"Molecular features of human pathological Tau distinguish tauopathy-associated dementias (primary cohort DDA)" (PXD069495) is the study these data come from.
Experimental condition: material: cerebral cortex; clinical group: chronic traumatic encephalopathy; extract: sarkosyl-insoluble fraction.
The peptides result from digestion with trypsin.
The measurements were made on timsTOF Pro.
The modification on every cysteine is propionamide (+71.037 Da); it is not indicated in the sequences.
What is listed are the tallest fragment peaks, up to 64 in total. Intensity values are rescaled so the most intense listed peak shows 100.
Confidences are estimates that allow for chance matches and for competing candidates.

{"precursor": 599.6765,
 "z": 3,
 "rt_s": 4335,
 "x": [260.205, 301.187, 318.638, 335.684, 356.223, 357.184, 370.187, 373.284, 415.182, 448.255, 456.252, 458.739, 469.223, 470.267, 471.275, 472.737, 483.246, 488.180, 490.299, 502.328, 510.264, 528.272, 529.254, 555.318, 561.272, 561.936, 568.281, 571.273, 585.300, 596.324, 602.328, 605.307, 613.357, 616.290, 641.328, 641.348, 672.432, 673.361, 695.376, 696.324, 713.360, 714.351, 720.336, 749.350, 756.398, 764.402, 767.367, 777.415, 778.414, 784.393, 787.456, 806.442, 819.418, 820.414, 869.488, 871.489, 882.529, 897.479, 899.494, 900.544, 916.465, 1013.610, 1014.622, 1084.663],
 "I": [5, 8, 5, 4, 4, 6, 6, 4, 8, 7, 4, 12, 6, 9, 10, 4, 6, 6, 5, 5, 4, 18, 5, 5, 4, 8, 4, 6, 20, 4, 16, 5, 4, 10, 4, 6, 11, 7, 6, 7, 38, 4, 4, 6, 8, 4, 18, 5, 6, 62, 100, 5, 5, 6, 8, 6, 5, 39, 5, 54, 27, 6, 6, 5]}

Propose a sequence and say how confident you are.
KQNVDQALLN(+0.98)GLELLK
Probability correct: 99%
Also possible: none in contention

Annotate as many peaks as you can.
- 787.456: y7+
- 784.393: b7+
- 900.544: y8+
- 897.479: b8+
- 713.360: b6+
- 585.300: b5+
- 767.367: b7-NH3+
- 672.432: y6+
- 470.267: b4+
- 415.182: int(N(+0.98)GLE)
- 869.488: a8+
- 756.398: a7+
- 696.324: b6-NH3+
- 357.184: b6++
- 1084.663: y10+
- 882.529: y8-H2O+
- 502.328: y4+
- 373.284: y3+
- 568.281: b5-NH3+

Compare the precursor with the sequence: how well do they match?
theoretical_mz=599.6754; error=+1.8 ppm.

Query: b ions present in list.
b4, b5, b6, b7 and b8.

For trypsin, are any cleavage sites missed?
1, on the C-terminal side of K1.